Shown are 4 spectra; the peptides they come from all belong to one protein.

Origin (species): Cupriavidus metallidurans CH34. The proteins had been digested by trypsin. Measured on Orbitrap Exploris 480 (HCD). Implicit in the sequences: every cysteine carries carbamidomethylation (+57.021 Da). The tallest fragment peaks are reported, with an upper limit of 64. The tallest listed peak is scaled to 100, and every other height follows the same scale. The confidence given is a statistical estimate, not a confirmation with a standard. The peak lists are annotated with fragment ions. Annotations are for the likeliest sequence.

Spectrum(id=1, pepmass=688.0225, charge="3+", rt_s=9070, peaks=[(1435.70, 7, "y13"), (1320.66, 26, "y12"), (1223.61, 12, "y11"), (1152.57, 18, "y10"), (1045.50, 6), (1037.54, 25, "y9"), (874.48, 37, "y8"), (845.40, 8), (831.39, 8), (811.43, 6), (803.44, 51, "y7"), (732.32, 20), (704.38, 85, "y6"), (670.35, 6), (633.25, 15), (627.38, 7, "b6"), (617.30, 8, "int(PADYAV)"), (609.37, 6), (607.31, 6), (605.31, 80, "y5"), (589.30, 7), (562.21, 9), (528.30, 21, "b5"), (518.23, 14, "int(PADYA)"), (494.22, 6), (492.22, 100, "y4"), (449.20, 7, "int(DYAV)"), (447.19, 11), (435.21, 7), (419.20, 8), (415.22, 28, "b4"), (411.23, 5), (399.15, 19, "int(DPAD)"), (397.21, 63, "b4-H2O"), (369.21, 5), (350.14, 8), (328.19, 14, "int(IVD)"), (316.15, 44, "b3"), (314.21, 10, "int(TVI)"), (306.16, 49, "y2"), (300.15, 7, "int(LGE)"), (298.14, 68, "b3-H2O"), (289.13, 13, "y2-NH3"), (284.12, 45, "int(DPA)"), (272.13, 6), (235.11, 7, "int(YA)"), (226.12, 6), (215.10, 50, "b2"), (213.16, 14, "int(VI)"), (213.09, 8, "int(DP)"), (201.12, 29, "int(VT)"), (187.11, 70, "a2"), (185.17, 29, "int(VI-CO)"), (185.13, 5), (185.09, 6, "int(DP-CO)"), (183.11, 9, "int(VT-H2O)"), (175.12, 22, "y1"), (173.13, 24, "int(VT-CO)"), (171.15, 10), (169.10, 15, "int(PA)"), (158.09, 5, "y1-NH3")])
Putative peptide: DVTVIVDPADYAVVLGEMR
Estimated probability: 99%

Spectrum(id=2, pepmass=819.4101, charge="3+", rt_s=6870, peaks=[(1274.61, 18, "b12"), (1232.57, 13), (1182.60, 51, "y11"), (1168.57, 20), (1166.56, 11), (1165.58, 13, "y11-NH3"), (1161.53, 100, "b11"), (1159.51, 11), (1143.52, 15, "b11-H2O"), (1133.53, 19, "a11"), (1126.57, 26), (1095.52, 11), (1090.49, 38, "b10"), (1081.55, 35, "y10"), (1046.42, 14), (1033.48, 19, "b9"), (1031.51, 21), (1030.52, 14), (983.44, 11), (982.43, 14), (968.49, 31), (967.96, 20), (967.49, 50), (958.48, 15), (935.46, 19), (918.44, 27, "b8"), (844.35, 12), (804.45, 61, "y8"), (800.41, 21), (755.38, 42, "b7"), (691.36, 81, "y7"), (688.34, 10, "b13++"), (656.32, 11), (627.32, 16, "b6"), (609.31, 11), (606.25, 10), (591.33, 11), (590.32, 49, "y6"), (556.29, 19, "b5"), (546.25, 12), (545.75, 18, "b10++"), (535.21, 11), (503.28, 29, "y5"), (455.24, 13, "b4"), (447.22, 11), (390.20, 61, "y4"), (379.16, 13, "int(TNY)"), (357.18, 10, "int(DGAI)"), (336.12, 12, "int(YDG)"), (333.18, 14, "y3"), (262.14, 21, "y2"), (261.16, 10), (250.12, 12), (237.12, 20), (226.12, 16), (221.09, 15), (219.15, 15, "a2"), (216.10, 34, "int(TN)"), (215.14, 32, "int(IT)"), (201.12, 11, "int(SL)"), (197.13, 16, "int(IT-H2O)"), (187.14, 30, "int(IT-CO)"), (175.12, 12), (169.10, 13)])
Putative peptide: VFAHTAQYDGAITNYLTSLGADK
Estimated probability: 99%

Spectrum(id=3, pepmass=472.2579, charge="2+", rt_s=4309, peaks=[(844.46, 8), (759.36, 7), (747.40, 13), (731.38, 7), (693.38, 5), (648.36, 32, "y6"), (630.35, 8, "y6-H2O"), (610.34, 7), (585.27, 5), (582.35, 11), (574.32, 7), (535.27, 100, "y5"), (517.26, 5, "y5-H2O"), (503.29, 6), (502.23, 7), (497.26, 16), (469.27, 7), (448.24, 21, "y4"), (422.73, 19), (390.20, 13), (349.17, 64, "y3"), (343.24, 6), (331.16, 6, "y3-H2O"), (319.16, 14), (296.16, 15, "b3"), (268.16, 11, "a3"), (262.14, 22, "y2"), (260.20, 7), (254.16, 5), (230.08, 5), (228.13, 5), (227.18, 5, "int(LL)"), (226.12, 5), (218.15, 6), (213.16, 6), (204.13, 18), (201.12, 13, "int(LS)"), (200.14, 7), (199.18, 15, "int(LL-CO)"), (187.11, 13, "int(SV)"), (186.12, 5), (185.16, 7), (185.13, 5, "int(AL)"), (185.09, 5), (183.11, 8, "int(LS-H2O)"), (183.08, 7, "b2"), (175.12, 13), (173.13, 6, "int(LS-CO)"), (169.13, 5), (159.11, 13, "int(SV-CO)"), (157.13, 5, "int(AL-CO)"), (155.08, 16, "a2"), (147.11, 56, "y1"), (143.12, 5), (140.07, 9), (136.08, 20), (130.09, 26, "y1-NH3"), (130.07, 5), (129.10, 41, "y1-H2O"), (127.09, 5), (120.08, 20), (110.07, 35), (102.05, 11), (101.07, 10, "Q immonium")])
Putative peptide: (-17.03)-QALLSVSDK
Estimated probability: 99%

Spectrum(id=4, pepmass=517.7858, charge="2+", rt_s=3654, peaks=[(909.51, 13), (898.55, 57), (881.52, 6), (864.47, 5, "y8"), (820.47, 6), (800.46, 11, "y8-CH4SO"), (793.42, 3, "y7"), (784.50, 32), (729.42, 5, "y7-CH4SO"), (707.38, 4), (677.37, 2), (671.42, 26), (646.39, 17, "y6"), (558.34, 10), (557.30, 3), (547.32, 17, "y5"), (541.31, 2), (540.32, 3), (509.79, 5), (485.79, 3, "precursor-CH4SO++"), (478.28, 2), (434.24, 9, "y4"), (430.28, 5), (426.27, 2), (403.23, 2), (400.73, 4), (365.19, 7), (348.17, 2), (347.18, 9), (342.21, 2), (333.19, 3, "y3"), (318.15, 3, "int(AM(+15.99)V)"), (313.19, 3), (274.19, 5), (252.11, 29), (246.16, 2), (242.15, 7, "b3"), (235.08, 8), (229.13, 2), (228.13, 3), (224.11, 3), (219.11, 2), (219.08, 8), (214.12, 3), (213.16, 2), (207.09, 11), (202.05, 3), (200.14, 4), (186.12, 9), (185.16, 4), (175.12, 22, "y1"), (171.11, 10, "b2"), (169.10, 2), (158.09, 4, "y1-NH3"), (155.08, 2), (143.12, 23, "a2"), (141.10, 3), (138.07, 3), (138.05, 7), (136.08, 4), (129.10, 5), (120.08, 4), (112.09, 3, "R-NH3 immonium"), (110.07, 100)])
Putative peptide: GIAM(+15.99)VLTGTR
Estimated probability: 99%
Another precursor seems to contribute: HNILQALAR, 2+, precursor 518.31. Ions: 246.16 y2; 252.11 b2; 365.19 b3; 430.28 y4; 478.28 b4; 558.34 y5; 671.42 y6; 677.37 b6; 784.50 y7; 898.55 y8

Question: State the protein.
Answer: Bifunctional purine biosynthesis protein PurH (purH, Q1LRB3).

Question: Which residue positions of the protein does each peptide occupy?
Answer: QALLSVSDK (4-12), DVTVIVDPADYAVVLGEMR (140-158), VFAHTAQYDGAITNYLTSLGADK (176-198), GIAMVLTGTR (511-520).

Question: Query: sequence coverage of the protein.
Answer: They account for 61 of the protein's 524 residues (12%).